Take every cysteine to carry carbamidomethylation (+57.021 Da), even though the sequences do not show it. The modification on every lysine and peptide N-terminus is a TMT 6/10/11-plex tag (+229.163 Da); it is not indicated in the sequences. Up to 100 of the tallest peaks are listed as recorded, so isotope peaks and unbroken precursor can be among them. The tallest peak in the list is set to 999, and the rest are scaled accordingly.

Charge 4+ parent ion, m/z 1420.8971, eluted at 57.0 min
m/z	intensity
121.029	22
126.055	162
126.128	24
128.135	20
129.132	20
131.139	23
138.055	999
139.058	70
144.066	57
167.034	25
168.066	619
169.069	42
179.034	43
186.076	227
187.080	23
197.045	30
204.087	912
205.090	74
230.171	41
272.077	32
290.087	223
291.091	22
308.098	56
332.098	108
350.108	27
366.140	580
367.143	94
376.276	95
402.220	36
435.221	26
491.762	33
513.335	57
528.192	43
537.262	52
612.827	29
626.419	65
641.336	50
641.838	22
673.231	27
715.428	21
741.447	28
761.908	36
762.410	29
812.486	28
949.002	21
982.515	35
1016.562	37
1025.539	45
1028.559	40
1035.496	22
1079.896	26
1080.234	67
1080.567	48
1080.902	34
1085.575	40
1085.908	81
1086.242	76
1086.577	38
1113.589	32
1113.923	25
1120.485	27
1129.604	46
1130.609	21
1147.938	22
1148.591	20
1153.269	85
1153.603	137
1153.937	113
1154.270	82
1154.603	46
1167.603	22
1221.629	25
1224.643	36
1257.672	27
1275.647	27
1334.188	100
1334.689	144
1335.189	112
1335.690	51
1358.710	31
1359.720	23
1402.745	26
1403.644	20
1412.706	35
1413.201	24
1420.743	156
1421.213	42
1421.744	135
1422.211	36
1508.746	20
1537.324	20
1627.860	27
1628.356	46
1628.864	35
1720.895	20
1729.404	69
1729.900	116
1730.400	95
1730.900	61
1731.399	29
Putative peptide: GDTHTQILEGLQFNLTQTSEADIHK with an N-glycan of about 2426 Da, composition not settled
ID confidence: strong
Measured neutral mass: 5679.559 Da
Fragment annotation: 126.128 reporter, 128.135 reporter, 129.132 reporter, 131.139 reporter, 138.055 HexNAc fragment, 139.058 HexNAc fragment+i, 144.066 HexNAc fragment, 168.066 HexNAc-2H2O, 169.069 HexNAc-2H2O+i, 186.076 HexNAc-H2O, 187.080 HexNAc-H2O+i, 204.087 HexNAc, 205.090 HexNAc+i, 230.171 cleaved tag, 366.140 HexHexNAc, 367.143 HexHexNAc+i, 376.276 y1, 402.220 b2, 435.221 b6^2, 491.762 b7^2, 513.335 y2, 528.192 Hex2HexNAc, 612.827 b9^2, 626.419 y3, 641.336 b10^2, 641.838 b10^2+i, 741.447 y4, 761.908 b12^2, 762.410 b12^2+i, 812.486 y5, 949.002 b15^2, 982.515 b7, 1028.559 y7, 1085.575 Y0^3, 1085.908 Y0^3+i, 1086.242 Y0^3+2i, 1086.577 Y0^3+3i, 1129.604 y8, 1130.609 y8+i, 1153.269 Y1^3, 1153.603 Y1^3+i, 1153.937 Y1^3+2i, 1154.270 Y1^3+3i, 1224.643 b9, 1257.672 y9, 1358.710 y10, 1359.720 y10+i, 1627.860 Y0^2, 1628.356 Y0^2+i, 1628.864 Y0^2+2i, 1729.404 Y1^2, 1729.900 Y1^2+i, 1730.400 Y1^2+2i, 1730.900 Y1^2+3i

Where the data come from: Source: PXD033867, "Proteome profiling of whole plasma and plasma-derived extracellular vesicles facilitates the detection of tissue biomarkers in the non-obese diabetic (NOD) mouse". The specimen is from Mus musculus. Plasma from pre-diabetic NOD mice (a type 1 diabetes model) was profiled as whole depleted plasma and as plasma-derived extracellular vesicle fractions. The aim was to test whether parallel analysis increases proteome depth and helps find tissue-enriched proteins. Sample details: strain: NOD; fraction: HiRIEF fraction 02. Digestion: trypsin. Instrument = Q Exactive HF; fragmentation = HCD.